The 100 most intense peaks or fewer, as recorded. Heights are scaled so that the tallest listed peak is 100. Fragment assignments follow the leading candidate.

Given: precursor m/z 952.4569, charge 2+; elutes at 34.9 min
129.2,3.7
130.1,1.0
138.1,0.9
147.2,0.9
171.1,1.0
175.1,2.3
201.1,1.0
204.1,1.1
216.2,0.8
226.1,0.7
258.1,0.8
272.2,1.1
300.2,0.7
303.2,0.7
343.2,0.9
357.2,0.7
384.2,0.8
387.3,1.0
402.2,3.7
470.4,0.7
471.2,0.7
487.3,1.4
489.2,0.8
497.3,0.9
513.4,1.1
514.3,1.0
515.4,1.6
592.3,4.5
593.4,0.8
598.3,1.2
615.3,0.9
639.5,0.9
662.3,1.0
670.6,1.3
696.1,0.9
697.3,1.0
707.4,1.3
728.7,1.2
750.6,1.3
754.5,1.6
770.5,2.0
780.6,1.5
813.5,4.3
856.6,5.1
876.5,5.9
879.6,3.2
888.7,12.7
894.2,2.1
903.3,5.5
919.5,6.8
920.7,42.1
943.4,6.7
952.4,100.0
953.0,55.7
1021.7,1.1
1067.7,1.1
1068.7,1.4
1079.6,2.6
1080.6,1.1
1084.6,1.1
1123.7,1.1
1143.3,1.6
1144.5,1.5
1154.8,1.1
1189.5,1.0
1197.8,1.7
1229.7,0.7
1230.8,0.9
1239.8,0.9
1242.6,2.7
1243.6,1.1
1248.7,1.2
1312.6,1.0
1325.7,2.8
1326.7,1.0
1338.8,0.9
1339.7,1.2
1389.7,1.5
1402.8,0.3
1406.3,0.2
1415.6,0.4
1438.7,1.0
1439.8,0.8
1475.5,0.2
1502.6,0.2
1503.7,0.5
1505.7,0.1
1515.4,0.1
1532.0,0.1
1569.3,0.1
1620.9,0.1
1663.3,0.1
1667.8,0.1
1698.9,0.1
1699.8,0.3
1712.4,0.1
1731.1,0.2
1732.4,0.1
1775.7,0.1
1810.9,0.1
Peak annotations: 147.2 y1+, 303.2 y2+, 592.3 y4+, 707.4 y5+, 1079.6 y9+, 1242.6 y10+, 1389.7 y11+, 888.7 y15++, 402.2 b4+, 515.4 b5+, 662.3 b6+, 1084.6 b10+, 1312.6 b12+, 129.2 y1-H2O+, 497.3 b5-H2O+, 487.3 a5+, 943.4 prec-H2O++, 593.4 y4+ iso1, 1080.6 y9+ iso1, 1243.6 y10+ iso1
Top candidate: KGTDIM[Oxidation]YTGTLDCWRK (0.99)
Modified residues: oxidation on M6
Molecular formula: C82H130N22O26S2
Monoisotopic mass: 1902.8968 Da
Precursor error: +1.3 ppm
Matched intensity: 15%
Bonds covered: 10 of 15
Protein: ADP/ATP translocase 2 (Slc25a5, P51881)
Position in protein: 245-260
Organism: Mus musculus
Order not shown by the fragments: G2-D4, T8-T10, C13-W14

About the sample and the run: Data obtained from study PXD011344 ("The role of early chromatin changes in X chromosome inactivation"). Species: Mus musculus. Conditions of this sample: strain: TX1072 female embryonic stem cell line or derived clone; material: embryonic stem cell nuclear extract; extract: anti-FLAG immunoprecipitation, on-bead digest. Digestion enzyme: trypsin. Mass spectrometer Orbitrap Fusion, fragmentation HCD. Fragment masses are of low resolution, good to about 0.5 m/z.